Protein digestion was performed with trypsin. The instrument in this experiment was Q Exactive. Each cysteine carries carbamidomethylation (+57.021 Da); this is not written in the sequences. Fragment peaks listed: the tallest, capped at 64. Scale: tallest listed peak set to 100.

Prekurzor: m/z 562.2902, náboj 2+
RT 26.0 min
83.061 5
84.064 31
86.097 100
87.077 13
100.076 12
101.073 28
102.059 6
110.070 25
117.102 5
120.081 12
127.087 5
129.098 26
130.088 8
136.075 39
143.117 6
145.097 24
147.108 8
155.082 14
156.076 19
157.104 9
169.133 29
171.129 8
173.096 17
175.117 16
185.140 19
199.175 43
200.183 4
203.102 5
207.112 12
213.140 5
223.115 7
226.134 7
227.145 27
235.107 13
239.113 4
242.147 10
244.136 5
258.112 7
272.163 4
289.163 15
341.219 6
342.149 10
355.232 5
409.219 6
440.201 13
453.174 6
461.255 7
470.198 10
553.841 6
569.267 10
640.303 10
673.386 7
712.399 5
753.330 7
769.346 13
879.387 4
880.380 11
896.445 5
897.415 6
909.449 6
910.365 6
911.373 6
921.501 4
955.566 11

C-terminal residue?
Histidine (H).

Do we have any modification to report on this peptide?
No, there is none to report.

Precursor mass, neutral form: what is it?
First m/z − 1.00728, then × 2: 1122.566 Da.

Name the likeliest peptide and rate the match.
  ILQEAVQDAH: secure, 99%

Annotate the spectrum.
L/I immonium 86.097
H immonium 110.070
y(1) 156.076
b(3) 355.232
y(8)-H2O++ 440.201
y(4)-NH3 453.174
y(4) 470.198
y(5) 569.267
y(6) 640.303
y(7) 769.346
y(8)-H2O 879.387
y(8)-NH3 880.380
y(8) 897.415

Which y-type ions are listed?
y1, y4, y5, y6, y7 and y8.

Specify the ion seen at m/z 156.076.
What appears at m/z 156.076 is y(1), namely the last residue (H), charge 1+.

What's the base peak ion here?
m/z 86.097 is labelled L/I immonium, which refers to the immonium ion of leucine or isoleucine.

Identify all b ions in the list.
b3.